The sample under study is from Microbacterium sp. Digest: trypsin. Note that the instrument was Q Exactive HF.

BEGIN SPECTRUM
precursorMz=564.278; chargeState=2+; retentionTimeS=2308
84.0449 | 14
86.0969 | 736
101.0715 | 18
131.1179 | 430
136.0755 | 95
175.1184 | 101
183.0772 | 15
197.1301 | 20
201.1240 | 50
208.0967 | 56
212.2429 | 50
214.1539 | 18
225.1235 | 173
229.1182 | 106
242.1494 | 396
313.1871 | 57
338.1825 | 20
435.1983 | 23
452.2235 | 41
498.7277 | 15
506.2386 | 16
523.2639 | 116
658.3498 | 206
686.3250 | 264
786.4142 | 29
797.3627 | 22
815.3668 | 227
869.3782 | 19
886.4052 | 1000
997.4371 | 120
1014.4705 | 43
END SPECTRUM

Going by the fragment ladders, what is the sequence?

The precursor's neutral mass is 1126.541 Da, given m/z 564.278 and charge 2+.

y ions, from the C-terminus, starting at water plus a proton (19.018):
y1 175.1184: +156.1006 = R
y2 338.1825: +163.0641 = Y
y3 452.2235: +114.0410 = N
y4 523.2639: +71.0404 = A
y5 686.3250: +163.0611 = Y
y6 815.3668: +129.0418 = E
y7 886.4052: +71.0384 = A
y8 1014.4705: +128.0653 = Q
From the end of the y ladder to the whole peptide (MH+): 113.08 = L/I

From a start of one proton (1.007), the b ions read from the N-terminal end:
b2 242.1494: +241.1421 = maybe L/I + Q; order not shown
b3 313.1871: +71.0377 = A

Matched peptide: LQAEYANYR. Calculated mass: 1126.541 Da. These steps cannot tell L from I.

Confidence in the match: 99%
Interpreted peaks:
84.0449  Imm-E-H2O
86.0969  Imm-L/I
101.0715  Imm-Q
136.0755  Imm-Y
175.1184  y_1+
214.1539  a_2+
225.1235  b_2-NH3+
242.1494  b_2+
313.1871  b_3+
338.1825  y_2+
435.1983  y_3-NH3+
452.2235  y_3+
498.7277  y_8-H2O++
506.2386  y_4-NH3+
523.2639  y_4+
686.3250  y_5+
797.3627  y_6-H2O+
815.3668  y_6+
869.3782  y_7-NH3+
886.4052  y_7+
997.4371  y_8-NH3+
1014.4705  y_8+